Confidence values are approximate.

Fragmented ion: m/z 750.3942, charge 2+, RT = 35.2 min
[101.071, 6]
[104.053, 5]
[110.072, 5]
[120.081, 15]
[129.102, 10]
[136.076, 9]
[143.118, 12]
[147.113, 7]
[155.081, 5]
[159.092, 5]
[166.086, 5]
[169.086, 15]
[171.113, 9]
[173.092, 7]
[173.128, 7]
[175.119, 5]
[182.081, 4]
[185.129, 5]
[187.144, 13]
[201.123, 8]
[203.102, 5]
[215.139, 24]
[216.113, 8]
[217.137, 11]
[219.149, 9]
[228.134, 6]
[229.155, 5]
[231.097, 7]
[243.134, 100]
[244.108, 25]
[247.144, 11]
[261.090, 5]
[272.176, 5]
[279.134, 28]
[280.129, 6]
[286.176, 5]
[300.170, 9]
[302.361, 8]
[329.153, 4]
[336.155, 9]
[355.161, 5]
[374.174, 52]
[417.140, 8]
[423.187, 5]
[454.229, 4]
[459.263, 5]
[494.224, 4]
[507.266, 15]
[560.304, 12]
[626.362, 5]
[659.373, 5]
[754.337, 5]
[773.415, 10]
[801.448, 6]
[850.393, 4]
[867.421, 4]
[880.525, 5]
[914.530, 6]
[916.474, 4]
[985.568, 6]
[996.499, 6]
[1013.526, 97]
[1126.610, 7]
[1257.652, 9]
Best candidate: IEMLPE(+14.02)NVGNEIK (high)
PTMs: methylation on E6
Chemical formula: C65H110N16O22S
Calculated mass: 1498.7701 Da
Mass error: +2.5 ppm
Intensity explained: 51%
From protein: Large ribosomal subunit protein bL21 (rplU, Q5ZS68)
Residues: 22-34
Protein's organism: Legionella pneumophila
Residues the ladder does not order: I1-E2, G9-I12
Interpreted peaks:
243.134  b2
1013.526  y9
374.174  b3
215.139  a2
507.266  y9^2+
560.304  y5
773.415  y7
129.102  y1-H2O
1257.652  y11
147.113  y1
1126.610  y10
996.499  y9-NH3
355.161  PE(+14.02)N internal
104.053  immonium M
659.373  y6
261.090  EM internal
454.229  PE(+14.02)NV internal
916.474  y8

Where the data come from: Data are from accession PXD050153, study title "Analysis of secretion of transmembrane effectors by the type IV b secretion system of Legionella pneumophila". Source organism: Legionella pneumophila. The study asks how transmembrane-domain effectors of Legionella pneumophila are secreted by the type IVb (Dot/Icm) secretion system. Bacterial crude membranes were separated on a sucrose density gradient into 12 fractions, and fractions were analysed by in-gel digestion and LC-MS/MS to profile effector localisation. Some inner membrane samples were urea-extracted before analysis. Proteins were subjected to digestion with trypsin. Peptides were fragmented with HCD and the spectra were recorded on Q Exactive.